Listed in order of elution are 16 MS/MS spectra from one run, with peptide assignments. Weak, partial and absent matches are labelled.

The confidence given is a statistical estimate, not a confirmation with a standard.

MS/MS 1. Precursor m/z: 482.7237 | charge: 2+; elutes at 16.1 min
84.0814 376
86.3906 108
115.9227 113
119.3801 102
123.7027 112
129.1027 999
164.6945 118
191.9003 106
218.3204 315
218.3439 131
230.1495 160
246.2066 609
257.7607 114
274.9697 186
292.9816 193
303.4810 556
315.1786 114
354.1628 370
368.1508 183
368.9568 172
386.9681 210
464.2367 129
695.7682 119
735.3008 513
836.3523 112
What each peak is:
y7	735.3008
y7^2+	368.1508
y8	836.3523
b2	230.1495
y1-H2O	129.1027
immonium K-NH3	84.0814
Top candidate: KTPC[+58.0055]GEGSK
Confidence: fairly confident
Source protein: Small ribosomal subunit protein uS10 (RpS20, P55828) | Species: Drosophila melanogaster | Precursor neutral mass: 963.433 Da

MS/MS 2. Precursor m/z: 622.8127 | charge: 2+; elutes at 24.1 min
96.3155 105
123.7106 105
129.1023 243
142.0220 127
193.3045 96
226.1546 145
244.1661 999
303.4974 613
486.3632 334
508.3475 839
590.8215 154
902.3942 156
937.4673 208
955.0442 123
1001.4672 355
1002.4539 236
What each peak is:
y2	244.1661
b8	902.3942
b9	1001.4672
y1-H2O	129.1023
y2-H2O	226.1546
b9-CH4SO	937.4673
Top candidate: KEEEM(+15.99)PAAVPK
Confidence: tentative
Precursor neutral mass: 1243.611 Da

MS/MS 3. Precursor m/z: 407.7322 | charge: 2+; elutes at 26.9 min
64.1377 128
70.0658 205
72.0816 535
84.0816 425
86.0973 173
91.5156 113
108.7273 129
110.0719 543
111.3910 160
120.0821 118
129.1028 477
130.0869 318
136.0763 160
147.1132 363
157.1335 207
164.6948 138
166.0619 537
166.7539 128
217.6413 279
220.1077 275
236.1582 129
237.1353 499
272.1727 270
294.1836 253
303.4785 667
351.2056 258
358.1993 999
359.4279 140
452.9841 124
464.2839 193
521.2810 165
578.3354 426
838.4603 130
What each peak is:
y1	147.1132
y2	294.1836
y3	351.2056
y4	464.2839
y5	578.3354
y6^2+	358.1993
b2	237.1353
b5	521.2810
y1-H2O	129.1028
y1-NH3	130.0869
immonium V	72.0816
immonium K-NH3	84.0816
immonium L/I	86.0973
immonium H	110.0719
immonium F	120.0821
Top candidate: VHNIGFK
Confidence: confident
PTMs: none | Precursor error: +0.2 ppm | Source protein: Large ribosomal subunit protein eL31 (RpL31, Q9V597) | Species: Drosophila melanogaster | Precursor neutral mass: 813.450 Da

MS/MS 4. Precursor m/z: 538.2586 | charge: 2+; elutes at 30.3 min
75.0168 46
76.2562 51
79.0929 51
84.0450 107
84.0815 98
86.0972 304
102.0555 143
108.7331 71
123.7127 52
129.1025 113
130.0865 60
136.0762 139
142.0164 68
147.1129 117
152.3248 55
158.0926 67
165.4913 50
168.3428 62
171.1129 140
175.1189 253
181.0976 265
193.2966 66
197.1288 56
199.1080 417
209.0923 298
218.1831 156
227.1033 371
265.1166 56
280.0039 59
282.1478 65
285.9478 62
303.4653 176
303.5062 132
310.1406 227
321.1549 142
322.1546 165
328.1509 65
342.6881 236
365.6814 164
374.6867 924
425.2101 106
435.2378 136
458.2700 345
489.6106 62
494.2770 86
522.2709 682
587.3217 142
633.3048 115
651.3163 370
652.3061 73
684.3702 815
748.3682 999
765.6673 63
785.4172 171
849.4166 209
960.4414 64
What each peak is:
y1	175.1189
y2	322.1546
y3	435.2378
y4	522.2709
y5	651.3163
y6	748.3682
y6^2+	374.6867
y7	849.4166
b2	227.1033
b3	328.1509
y1-NH3	158.0926
y4-CH4SO	458.2700
y5-H2O	633.3048
y6-CH4SO	684.3702
y6-CH4SO^2+	342.6881
y6-H2O^2+	365.6814
y7-CH4SO	785.4172
b2-H2O	209.0923
b3-H2O	310.1406
a1	102.0555
a2	199.1080
immonium E-H2O	84.0450
immonium L/I	86.0972
Top candidate: EPTPESLM(+15.99)R
Confidence: confident
PTMs: oxidation on M8 | Precursor error: +1.0 ppm | Source protein: diphthine methyl ester synthase (Dph5, Q8IN02) | Species: Drosophila melanogaster | Precursor neutral mass: 1074.503 Da

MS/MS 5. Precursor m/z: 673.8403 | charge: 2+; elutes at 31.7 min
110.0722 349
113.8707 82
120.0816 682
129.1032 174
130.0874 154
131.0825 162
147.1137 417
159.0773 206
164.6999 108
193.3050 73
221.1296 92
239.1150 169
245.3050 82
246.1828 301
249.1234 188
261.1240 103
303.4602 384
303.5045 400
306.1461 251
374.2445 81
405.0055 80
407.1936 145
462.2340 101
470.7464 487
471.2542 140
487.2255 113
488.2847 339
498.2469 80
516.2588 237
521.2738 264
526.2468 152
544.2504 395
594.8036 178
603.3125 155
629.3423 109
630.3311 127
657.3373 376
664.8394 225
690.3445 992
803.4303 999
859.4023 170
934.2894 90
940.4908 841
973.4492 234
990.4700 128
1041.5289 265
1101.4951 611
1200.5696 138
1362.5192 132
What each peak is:
y1	147.1137
y2	246.1828
y3	374.2445
y4	488.2847
y5	603.3125
y6	690.3445
y7	803.4303
y8	940.4908
y8^2+	470.7464
y9	1041.5289
y9^2+	521.2738
y10^2+	594.8036
y11^2+	630.3311
b2	159.0773
b3	306.1461
b4	407.1936
b5	544.2504
b6	657.3373
b8	859.4023
b9	973.4492
b9^2+	487.2255
b10	1101.4951
b11	1200.5696
y1-H2O	129.1032
y1-NH3	130.0874
y4-NH3	471.2542
y8-NH3^2+	462.2340
b5-H2O	526.2468
a2	131.0825
a5	516.2588
a6	629.3423
parent-H2O^2+	664.8394
internal FT-CO	221.1296
internal TH	239.1150
internal FT	249.1234
immonium H	110.0722
immonium F	120.0816
Top candidate: SAFTHLSDNQVK
Confidence: confident
PTMs: none | Precursor error: +2.5 ppm | Source protein: Exportin-1 (emb, Q9TVM2) | Species: Drosophila melanogaster | Precursor neutral mass: 1345.666 Da

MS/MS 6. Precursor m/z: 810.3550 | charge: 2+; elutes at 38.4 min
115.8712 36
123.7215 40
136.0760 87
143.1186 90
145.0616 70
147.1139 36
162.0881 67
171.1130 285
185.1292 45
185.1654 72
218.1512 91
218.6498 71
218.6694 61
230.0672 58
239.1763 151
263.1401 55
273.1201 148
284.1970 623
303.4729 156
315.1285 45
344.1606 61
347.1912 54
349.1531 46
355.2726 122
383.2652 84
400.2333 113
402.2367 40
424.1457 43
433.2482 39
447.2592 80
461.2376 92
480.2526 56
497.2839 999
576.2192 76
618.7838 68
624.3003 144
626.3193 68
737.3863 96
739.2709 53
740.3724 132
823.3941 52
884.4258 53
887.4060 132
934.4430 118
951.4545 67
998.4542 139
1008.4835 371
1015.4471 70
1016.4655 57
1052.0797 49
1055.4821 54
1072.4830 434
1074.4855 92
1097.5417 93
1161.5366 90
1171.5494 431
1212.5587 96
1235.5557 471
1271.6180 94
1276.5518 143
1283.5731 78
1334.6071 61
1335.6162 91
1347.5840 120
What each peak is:
y1	147.1139
y2	218.1512
y3	347.1912
y4	461.2376
y5	624.3003
y6	737.3863
y7	884.4258
y8	998.4542
y9	1161.5366
y10	1276.5518
y11	1347.5840
b2	145.0616
b3	273.1201
b4	344.1606
y10-CH4SO	1212.5587
immonium Y	136.0760
Top candidate: SGQADYNM(+15.99)LYNEAK
Confidence: confident
PTMs: oxidation on M8 | Precursor error: +1.3 ppm | Precursor neutral mass: 1618.695 Da
Likely interfering peptide: VALVYGQM(+15.99)NEPPGAR/2 at m/z 809.41, with b2 171.1130, b3 284.1970, b4 383.2652, y4 400.2333, y5 497.2839, y7 740.3724, y8 887.4060, y10 1072.4830, y11 1235.5557

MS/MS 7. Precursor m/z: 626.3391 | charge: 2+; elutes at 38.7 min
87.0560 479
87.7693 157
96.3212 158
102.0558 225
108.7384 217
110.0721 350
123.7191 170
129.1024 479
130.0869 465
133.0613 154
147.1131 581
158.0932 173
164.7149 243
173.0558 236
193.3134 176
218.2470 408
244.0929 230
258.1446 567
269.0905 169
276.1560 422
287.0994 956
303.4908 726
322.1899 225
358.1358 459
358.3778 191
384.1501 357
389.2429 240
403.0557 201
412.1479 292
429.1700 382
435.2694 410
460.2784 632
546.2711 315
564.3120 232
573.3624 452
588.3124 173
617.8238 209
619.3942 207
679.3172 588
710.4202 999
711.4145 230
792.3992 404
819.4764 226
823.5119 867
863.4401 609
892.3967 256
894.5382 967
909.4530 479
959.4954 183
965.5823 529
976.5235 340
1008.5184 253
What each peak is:
y1	147.1131
y2	276.1560
y3	389.2429
y4	460.2784
y5	573.3624
y6	710.4202
y7	823.5119
y8	894.5382
y9	965.5823
b2	173.0558
b3	287.0994
b4	358.1358
b5	429.1700
b7	679.3172
b8	792.3992
b9	863.4401
b10	976.5235
y1-H2O	129.1024
y1-NH3	130.0869
y2-H2O	258.1446
b3-H2O	269.0905
b5-NH3	412.1479
b10-NH3	959.4954
parent-NH3^2+	617.8238
internal ALH	322.1899
internal ALHI	435.2694
immonium N	87.0560
immonium E	102.0558
immonium H	110.0721
Top candidate: DGNAALHIAIEK
Confidence: confident
PTMs: none | Precursor error: +1.4 ppm | Precursor neutral mass: 1250.664 Da

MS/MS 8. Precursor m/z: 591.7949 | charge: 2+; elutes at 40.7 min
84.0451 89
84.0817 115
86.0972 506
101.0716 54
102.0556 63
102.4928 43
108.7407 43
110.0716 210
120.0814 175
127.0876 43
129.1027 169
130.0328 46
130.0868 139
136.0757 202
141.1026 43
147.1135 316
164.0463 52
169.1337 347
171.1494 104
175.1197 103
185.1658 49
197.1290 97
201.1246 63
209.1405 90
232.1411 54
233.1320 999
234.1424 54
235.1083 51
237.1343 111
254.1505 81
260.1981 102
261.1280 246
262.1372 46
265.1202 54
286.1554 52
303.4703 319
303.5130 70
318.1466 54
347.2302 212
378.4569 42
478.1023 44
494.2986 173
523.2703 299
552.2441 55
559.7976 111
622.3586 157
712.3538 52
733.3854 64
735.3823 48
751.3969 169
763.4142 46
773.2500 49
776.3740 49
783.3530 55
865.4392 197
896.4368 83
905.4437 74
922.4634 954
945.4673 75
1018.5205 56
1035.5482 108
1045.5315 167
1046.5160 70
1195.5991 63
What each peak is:
y1	147.1135
y2	260.1981
y3	347.2302
y4	494.2986
y5	622.3586
y6	751.3969
y7	865.4392
y8	922.4634
y9	1035.5482
b2	261.1280
b3	318.1466
y1-H2O	129.1027
y1-NH3	130.0868
y6-H2O	733.3854
y8-NH3	905.4437
y9-NH3	1018.5205
b2-CH4SO	197.1290
b3-CH4SO	254.1505
a2	233.1320
parent-CH4SO^2+	559.7976
internal SL	201.1246
internal FS	235.1083
immonium E-H2O	84.0451
immonium K-NH3	84.0817
immonium L/I	86.0972
immonium Q	101.0716
immonium E	102.0556
immonium F	120.0814
Top candidate: M(+15.99)LGNEQFSLK
Confidence: confident
PTMs: oxidation on M1 | Precursor error: +0.2 ppm | Precursor neutral mass: 1181.575 Da

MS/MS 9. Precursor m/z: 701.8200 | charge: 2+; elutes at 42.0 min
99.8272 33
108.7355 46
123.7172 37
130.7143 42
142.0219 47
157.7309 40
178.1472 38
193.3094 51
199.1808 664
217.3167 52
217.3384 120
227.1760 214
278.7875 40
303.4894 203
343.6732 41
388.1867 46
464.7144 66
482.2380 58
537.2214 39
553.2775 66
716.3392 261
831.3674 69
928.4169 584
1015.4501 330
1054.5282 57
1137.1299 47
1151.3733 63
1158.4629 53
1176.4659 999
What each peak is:
y4	482.2380
y5	553.2775
y6	716.3392
y7	831.3674
y8	928.4169
y8^2+	464.7144
y9	1015.4501
y10	1176.4659
b2	227.1760
b3	388.1867
y10-H2O	1158.4629
a2	199.1808
Top candidate: LIC[+58.0055]SPDYAYGSR
Confidence: fairly confident
Source protein: Peptidyl-prolyl cis-trans isomerase Fkbp12 (Fkbp12, P48375) | Species: Drosophila melanogaster | Precursor neutral mass: 1401.625 Da

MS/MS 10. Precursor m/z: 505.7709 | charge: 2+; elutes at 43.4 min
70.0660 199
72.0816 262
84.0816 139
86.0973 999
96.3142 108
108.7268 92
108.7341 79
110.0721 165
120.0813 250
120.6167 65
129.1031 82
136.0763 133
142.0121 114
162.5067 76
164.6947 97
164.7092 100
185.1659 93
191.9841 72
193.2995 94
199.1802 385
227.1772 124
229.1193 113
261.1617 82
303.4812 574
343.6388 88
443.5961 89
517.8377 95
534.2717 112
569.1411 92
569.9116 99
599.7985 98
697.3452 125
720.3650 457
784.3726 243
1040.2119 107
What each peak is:
y5	697.3452
y6	784.3726
b2	227.1772
y6-CH4SO	720.3650
a2	199.1802
immonium V	72.0816
immonium L/I	86.0973
immonium F	120.0813
Top candidate: ILSVEFM(+15.99)R
Confidence: fairly confident
PTMs: oxidation on M7 | Precursor error: +0.6 ppm | Source protein: DNA replication licensing factor Mcm3 (Mcm3, Q9XYU1) | Species: Drosophila melanogaster | Precursor neutral mass: 1009.527 Da

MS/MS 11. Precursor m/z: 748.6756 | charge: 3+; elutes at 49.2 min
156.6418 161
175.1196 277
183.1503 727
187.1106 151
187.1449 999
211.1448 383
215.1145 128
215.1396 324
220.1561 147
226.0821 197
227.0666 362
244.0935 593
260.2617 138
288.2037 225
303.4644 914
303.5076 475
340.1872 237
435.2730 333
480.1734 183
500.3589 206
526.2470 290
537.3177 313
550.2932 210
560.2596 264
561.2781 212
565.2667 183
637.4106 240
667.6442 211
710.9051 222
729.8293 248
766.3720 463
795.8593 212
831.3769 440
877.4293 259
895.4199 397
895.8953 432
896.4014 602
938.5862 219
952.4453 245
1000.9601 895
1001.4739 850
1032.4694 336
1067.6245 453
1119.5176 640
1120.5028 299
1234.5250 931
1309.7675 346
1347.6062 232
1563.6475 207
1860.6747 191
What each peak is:
y1	175.1196
y2	288.2037
y3	435.2730
y4	550.2932
y6	766.3720
y7	895.4199
y8	1032.4694
y9	1119.5176
y9^2+	560.2596
y10	1234.5250
y11	1347.6062
y13^2+	795.8593
y14^2+	831.3769
y15^2+	895.8953
y16^2+	952.4453
y17^2+	1000.9601
y17^3+	667.6442
b2	244.0935
y12-NH3^2+	729.8293
b2-H2O	226.0821
b2-NH3	227.0666
b5-H2O	565.2667
internal PL-CO	183.1503
internal PL	211.1448
internal PLE	340.1872
y15^2+ iso1	896.4014
Top candidate: DQPLEADQIDSHETDDFIR
Confidence: confident
PTMs: none | Precursor error: +3.2 ppm | Source protein: Probable deoxyhypusine synthase (CG8005, Q9VSF4) | Species: Drosophila melanogaster | Precursor neutral mass: 2243.005 Da

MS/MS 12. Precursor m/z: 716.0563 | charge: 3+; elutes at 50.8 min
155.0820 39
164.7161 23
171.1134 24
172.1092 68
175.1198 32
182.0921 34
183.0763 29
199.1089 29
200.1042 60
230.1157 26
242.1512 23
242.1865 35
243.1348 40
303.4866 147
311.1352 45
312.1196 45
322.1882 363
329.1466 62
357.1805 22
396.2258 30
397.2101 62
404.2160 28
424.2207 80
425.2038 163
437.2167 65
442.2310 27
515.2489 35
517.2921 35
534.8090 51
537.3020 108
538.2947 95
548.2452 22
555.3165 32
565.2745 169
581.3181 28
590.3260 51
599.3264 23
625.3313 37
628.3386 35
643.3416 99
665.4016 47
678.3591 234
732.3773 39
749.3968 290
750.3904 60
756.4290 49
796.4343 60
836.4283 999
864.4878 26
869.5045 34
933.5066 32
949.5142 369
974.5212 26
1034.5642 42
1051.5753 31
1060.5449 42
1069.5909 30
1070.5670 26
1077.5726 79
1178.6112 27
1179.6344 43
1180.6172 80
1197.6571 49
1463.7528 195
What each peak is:
y1	175.1198
y2	322.1882
y3	437.2167
y4	565.2745
y5	678.3591
y6	749.3968
y7	836.4283
y8	949.5142
y9	1077.5726
y10	1178.6112
y13	1463.7528
y13^2+	732.3773
y14^2+	796.4343
b2	200.1042
b3	329.1466
b4	442.2310
b5	555.3165
b10	1069.5909
b11	1197.6571
b11^2+	599.3264
y4-NH3	548.2452
y9-NH3	1060.5449
b2-H2O	182.0921
b2-NH3	183.0763
b3-H2O	311.1352
b3-NH3	312.1196
b4-H2O	424.2207
b4-NH3	425.2038
b5-H2O	537.3020
b6-H2O	665.4016
b8-NH3	864.4878
b10-H2O	1051.5753
b11-H2O	1179.6344
b11-NH3	1180.6172
b11-H2O^2+	590.3260
a2	172.1092
internal PT-CO	171.1134
internal PT	199.1089
internal TQ	230.1157
internal QI	242.1512
internal LK	242.1865
internal EL	243.1348
internal IQD	357.1805
internal PTSTQ	515.2489
Top candidate: QAELLKPTSTQISAIQDFR
Confidence: confident
PTMs: none | Precursor error: +1.9 ppm | Source protein: Adenylyl cyclase-associated protein (capt, Q9VPX6) | Species: Drosophila melanogaster | Precursor neutral mass: 2145.147 Da

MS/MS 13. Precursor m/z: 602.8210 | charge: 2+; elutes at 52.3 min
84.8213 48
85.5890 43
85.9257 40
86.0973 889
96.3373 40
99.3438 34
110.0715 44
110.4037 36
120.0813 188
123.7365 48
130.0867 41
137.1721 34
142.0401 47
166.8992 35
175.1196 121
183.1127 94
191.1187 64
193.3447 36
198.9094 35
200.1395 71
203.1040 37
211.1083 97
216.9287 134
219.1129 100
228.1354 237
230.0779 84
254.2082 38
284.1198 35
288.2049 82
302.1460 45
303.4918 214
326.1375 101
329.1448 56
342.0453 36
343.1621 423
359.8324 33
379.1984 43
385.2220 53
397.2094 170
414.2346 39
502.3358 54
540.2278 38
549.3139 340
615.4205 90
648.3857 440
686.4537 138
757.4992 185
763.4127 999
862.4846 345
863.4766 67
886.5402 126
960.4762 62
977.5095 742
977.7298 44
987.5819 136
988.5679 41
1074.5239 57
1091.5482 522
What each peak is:
y1	175.1196
y2	288.2049
y4	549.3139
y5	648.3857
y6	763.4127
y7	862.4846
y8	977.5095
y9	1091.5482
b2	228.1354
b3	343.1621
y3-NH3	385.2220
y8-NH3	960.4762
y9-NH3	1074.5239
b2-NH3	211.1083
b3-NH3	326.1375
b5-NH3	540.2278
a2	200.1395
internal ND	230.0779
internal NDV	329.1448
immonium L/I	86.0973
immonium F	120.0813
Top candidate: INDVDVFNLR
Confidence: confident
PTMs: none | Precursor error: +2.2 ppm | Source protein: PDZ and LIM domain protein Zasp (Zasp52, A1ZA47) | Species: Drosophila melanogaster | Precursor neutral mass: 1203.627 Da
Likely interfering peptide: FATEAAITILR/2 at m/z 603.35, with b2 219.1129, y4 502.3358, y5 615.4205, y7 757.4992, y8 886.5402, y9 987.5819

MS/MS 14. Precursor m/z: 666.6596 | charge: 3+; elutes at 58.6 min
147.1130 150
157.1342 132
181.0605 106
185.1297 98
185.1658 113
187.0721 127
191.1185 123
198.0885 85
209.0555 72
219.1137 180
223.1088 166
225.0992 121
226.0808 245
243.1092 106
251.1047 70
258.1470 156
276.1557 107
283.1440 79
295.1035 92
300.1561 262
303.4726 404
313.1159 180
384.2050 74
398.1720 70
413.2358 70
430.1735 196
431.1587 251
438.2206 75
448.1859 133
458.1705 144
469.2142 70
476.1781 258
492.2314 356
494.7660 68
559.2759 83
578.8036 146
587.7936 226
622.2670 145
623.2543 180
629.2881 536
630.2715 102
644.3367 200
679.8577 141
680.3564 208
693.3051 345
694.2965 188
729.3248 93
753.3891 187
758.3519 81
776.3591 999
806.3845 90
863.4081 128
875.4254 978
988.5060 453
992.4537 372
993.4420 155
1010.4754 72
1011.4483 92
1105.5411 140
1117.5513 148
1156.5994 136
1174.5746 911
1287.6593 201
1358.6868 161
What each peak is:
y1	147.1130
y2	276.1557
y4	492.2314
y5	629.2881
y6	776.3591
y7	875.4254
y7^2+	438.2206
y8	988.5060
y8^2+	494.7660
y9	1117.5513
y9^2+	559.2759
y10	1174.5746
y10^2+	587.7936
y11	1287.6593
y11^2+	644.3367
y12	1358.6868
y12^2+	679.8577
y13^2+	753.3891
b2	243.1092
b9	1010.4754
y2-H2O	258.1470
y6-H2O	758.3519
b2-H2O	225.0992
b2-NH3	226.0808
b3-NH3	313.1159
b4-NH3	476.1781
b5-H2O	622.2670
b5-NH3	623.2543
b6-H2O	693.3051
b6-NH3	694.2965
b7-H2O	806.3845
b8-H2O	863.4081
b9-H2O	992.4537
b9-NH3	993.4420
b10-H2O	1105.5411
internal AL-CO	157.1342
internal AL	185.1297
internal GE	187.0721
internal FA-CO	191.1185
internal FA	219.1137
internal SY-CO	223.1088
internal SY	251.1047
internal LGE	300.1561
internal VFH	384.2050
internal SYF	398.1720
y12^2+ iso1	680.3564
Top candidate: QNSYFALGEIVFHSEEK
Confidence: confident
PTMs: none | Precursor error: +2.0 ppm | Precursor neutral mass: 1996.957 Da

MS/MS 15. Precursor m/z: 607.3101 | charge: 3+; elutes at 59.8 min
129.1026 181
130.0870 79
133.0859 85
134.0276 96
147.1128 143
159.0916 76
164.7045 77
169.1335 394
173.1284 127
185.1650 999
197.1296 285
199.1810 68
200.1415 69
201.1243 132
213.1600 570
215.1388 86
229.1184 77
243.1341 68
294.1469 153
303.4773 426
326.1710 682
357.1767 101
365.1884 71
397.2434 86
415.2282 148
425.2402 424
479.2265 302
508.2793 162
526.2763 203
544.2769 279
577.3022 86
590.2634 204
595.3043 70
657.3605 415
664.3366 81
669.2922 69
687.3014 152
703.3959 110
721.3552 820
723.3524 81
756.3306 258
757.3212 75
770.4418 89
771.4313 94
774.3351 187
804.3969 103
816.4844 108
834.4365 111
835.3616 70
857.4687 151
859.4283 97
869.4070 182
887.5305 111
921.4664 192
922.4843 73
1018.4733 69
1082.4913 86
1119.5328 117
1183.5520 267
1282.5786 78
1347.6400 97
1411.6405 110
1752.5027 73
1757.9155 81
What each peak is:
y1	147.1128
y2	294.1469
y3	365.1884
y4	479.2265
y6	721.3552
y7	834.4365
y8	921.4664
y9	1082.4913
y10	1183.5520
y11	1282.5786
y12	1411.6405
y14^2+	804.3969
b2	213.1600
y1-H2O	129.1026
y1-NH3	130.0870
y4-CH4SO	415.2282
y5-H2O	590.2634
y6-CH4SO	657.3605
y7-CH4SO	770.4418
y8-CH4SO	857.4687
y10-CH4SO	1119.5328
y12-CH4SO	1347.6400
a2	185.1650
internal PVE	326.1710
internal LEN	357.1767
internal VPVE	425.2402
internal PVEVTC[+58.0055]	687.3014
Top candidate: IVPVEVTC[+58.0055]SLLENAM[+15.9949]K
Confidence: fairly confident
Source protein: adenylate kinase (Cmpk, Q8IGD0) | Species: Drosophila melanogaster | Precursor neutral mass: 1818.908 Da

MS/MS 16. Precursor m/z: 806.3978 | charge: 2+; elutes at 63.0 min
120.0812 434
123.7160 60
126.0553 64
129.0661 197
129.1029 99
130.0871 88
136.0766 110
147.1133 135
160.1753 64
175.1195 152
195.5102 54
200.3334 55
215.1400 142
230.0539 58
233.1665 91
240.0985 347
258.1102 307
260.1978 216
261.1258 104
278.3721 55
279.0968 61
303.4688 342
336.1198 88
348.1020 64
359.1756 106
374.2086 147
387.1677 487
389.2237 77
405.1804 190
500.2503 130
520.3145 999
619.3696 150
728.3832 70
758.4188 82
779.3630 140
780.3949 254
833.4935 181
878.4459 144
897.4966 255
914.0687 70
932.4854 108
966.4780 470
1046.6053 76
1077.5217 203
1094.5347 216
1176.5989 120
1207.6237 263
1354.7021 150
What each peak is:
y1	147.1133
y2	260.1978
y4	520.3145
y6	780.3949
y7	966.4780
y8	1094.5347
y9	1207.6237
y10	1354.7021
b2	258.1102
b3	405.1804
y1-H2O	129.1029
y1-NH3	130.0871
y8-NH3	1077.5217
b2-H2O	240.0985
b3-H2O	387.1677
b4-H2O	500.2503
internal PY	261.1258
internal WC[+58.0055]	348.1020
internal PYL	374.2086
immonium F	120.0812
immonium Y	136.0766
Top candidate: EQFLQWC[+58.0055]VPYLK
Confidence: fairly confident
Source protein: Uroporphyrinogen decarboxylase (Urod, Q9V595) | Species: Drosophila melanogaster | Precursor neutral mass: 1610.781 Da

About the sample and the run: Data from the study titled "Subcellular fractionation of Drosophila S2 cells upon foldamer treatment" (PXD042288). The biological source of the sample is Drosophila melanogaster. The study examines how synthetic foldamers that mimic double-stranded DNA affect the chromatin-bound proteome, with a focus on interference with the origin recognition complex. Drosophila cells were grown with 10 µM foldamer or without foldamer for 48 h, then separated into subcellular fractions for proteomic comparison. Cells were separated with a subcellular protein fractionation kit with an adapted MNase step, then digested by iST with SP3. Peptides were run on nanoLC C18 with a 50-min gradient and DDA on a Q Exactive HF or Orbitrap Exploris 480. Recorded for this sample: material: cultured cells; medium: Schneider's Drosophila medium; time: 48 h. Enzyme used for proteolysis: trypsin. Instrument used: Q Exactive HF. Fragmentation used: HCD.